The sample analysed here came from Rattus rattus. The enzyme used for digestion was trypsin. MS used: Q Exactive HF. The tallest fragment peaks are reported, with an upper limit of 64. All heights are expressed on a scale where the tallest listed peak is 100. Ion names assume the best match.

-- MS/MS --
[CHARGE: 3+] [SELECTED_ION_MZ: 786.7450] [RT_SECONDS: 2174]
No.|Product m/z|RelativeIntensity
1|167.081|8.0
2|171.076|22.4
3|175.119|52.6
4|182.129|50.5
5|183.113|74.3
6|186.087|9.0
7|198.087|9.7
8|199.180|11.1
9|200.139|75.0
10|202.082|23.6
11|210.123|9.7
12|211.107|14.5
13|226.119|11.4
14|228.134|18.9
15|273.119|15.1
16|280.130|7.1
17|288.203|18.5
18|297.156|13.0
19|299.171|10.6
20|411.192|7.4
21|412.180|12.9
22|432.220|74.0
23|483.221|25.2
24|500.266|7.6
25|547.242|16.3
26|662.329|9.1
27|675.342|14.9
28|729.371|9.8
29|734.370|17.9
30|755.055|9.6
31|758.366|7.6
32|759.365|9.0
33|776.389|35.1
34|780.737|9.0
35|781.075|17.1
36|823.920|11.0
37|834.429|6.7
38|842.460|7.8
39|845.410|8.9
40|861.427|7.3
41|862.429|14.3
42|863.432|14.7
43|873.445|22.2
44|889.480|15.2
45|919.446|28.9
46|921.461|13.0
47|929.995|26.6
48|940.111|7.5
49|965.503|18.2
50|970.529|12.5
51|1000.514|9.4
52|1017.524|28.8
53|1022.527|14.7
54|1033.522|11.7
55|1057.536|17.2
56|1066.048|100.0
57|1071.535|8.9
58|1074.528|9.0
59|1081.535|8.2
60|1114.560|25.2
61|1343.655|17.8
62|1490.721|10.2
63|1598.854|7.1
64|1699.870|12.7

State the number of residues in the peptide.
Length: 20 residues.

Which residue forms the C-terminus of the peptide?
Arginine [R].

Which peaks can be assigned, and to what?
1066.048: y18++; 200.139: a2; 432.220: y3; 175.119: y1; 776.389: y6; 1017.524: y8; 929.995: y15++; 1114.560: y9-H2O; 483.221: b5-NH3; 202.082: internal SN; 873.445: y14++; 228.134: b2; 965.503: y16++; 1343.655: y11; 1057.536: y18-NH3++; 781.075: prec-NH3+++; 547.242: y4; 889.480: y7; 273.119: internal SNA; 675.342: y5; 1022.527: y17++; 211.107: b2-NH3; 921.461: y15-NH3++; 297.156: b3-H2O; 412.180: b4-NH3; 823.920: y13++; 1490.721: y12; 210.123: b2-H2O; 1000.514: y8-NH3; 780.737: prec-H2O+++; 759.365: y6-NH3; 186.087: internal NA; 842.460: b15++; 500.266: y8-H2O++; 758.366: y6-H2O; 411.192: b4-H2O

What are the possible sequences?
QVSNAIVRFPNDQLTKDQER [0.99]
Further peaks fit a co-eluting peptide: LGQYRNEVNTM(ox)LGQSTEELR (3+, m/z 785.39): 288.203: y2; 299.171: b3; 734.370: y6; 861.427: b7; 862.429: y7; 919.446: y8; 1074.528: b9